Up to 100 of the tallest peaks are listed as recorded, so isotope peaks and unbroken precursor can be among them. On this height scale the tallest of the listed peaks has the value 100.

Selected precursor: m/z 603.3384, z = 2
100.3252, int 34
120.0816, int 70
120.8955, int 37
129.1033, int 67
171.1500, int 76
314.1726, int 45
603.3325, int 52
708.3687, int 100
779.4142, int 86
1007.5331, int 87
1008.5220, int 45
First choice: VVDLAAYVAER
Assignment confidence: 0.90
Chemical formula: C54H88N14O17
Calculated monoisotopic mass: 1204.6452 Da
Bond coverage: 4 of 10
Protein: Glyceraldehyde-3-phosphate dehydrogenase (DEACI_2591, A0A8S0X5T8)
Taxon: Acididesulfobacillus acetoxydans
Neutral mass: 1204.662 Da
Interpreted peaks: 171.15 -> a2, 314.17 -> b3, 603.33 -> precursor^2, 708.37 -> y6, 779.41 -> y7, 1007.53 -> y9

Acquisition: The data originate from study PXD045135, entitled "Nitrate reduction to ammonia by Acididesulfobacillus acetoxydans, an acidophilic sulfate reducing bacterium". The sample was sourced from Acididesulfobacillus acetoxydans. Sample conditions: strain: DSM 29876; material: cells; medium: anoxic basal medium with glycerol and yeast extract; time: mid-exponential phase; treatment: nitrate as electron acceptor (20 mM nitrate). The peptides come from proteins digested with trypsin. Fragmentation by HCD; spectra measured on Orbitrap Exploris 480.